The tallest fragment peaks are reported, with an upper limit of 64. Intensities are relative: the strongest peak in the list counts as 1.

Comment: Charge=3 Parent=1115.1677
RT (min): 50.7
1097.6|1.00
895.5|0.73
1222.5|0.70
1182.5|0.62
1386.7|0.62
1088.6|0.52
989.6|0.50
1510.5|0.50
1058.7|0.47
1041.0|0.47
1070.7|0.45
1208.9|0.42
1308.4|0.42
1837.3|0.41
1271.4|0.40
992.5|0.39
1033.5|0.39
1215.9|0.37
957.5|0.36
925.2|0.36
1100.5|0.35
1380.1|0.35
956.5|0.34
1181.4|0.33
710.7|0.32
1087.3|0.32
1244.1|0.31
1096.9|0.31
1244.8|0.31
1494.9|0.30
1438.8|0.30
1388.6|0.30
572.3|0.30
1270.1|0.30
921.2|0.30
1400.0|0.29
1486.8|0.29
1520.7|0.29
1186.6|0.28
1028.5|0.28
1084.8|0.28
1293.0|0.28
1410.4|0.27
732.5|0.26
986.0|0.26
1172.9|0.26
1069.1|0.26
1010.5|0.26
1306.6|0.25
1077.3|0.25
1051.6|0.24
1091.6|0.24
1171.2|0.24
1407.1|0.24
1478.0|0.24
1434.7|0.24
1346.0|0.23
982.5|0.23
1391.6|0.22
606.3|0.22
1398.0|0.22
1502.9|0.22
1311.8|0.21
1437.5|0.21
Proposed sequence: DSGIQAC(cam)FDRASEYQLNDSAGYYLSDLER
Reliability: 0.90
Alternative assignments: none close
Modifications: carbamidomethylation on C7; Elemental formula: C142H211N39O53S; Calculated monoisotopic mass: 3342.4735 Da; Precursor mass error: +2.3 ppm; From protein: G protein subunit alpha transducin 1 (Gnat1, D3ZSS5); Location: 129-157; Taxon: Rattus norvegicus; Order taken from the database: D1-A6, C7-R10, A11-S12, Y14-L16, D18-S19, A20-G21, L24-S25, D26-L27, E28-R29
Peaks accounted for: 732.5 y6 | 895.5 y7 | 1058.7 y8 | 1186.6 y10 | 1388.6 y12 | 1502.9 y13 | 1097.6 y19 2+ | 1386.7 y23 2+ | 925.2 y23 3+ | 572.3 b6 | 1308.4 b12 | 1437.5 b13 | 921.2 b16 2+ | 1407.1 b25 2+ | 1520.7 b27 2+ | 1306.6 b23 2+ or y22 2+

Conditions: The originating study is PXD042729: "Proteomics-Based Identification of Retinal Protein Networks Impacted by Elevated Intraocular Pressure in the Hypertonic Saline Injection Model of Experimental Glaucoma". Taxon: Rattus norvegicus. Conditions of this sample: strain: Brown Norway; material: retina; health: ocular hypertension; treatment: hypertonic saline episcleral vein injection; time: 3 weeks after ocular hypertension. enzyme=trypsin. The spectra were recorded on LTQ Orbitrap Velos. Fragment tolerance: 0.5 m/z.